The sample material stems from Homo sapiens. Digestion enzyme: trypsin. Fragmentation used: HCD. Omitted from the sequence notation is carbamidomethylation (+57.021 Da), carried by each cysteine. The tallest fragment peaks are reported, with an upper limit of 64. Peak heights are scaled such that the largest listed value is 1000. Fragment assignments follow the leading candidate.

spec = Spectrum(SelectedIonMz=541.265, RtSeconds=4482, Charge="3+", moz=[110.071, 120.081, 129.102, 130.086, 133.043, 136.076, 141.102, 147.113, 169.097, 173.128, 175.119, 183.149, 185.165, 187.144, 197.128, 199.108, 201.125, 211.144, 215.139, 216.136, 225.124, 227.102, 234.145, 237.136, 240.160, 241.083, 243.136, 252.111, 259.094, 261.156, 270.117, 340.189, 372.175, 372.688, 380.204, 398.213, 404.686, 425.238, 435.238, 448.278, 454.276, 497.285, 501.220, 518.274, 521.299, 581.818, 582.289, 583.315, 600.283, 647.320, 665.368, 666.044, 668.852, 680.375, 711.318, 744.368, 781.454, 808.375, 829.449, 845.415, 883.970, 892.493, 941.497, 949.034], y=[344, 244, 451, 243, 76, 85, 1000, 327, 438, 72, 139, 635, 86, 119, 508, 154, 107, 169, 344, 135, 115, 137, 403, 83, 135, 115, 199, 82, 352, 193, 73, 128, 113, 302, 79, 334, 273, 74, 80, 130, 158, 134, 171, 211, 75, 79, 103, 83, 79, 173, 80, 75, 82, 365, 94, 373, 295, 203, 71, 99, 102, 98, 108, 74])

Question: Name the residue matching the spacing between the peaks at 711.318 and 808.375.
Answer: A gap of 97.057 fits proline (P), residue mass 97.053.

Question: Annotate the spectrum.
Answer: 175.119 y_1, 435.238 y_3, 711.318 y_5, 808.375 y_6, 404.686 y_6++, 243.136 b_2, 372.175 b_3, 501.220 b_4, 600.283 b_5, 518.274 y_4-CH4SO, 647.320 y_5-CH4SO, 744.368 y_6-CH4SO, 372.688 y_6-CH4SO++, 845.415 y_7-CH4SO, 225.124 b_2-H2O, 582.289 b_5-H2O, 215.139 a_2

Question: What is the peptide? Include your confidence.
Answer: {"EIEEVLTPEM(ox)LM(ox)R": "99%"}

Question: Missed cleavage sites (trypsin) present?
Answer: No missed sites.

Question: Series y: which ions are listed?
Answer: y1, y3, y5 and y6.

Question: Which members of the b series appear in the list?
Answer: b2, b3, b4 and b5.

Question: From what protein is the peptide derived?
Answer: Kallistatin (SERPINA4, P29622), residues 288 to 300.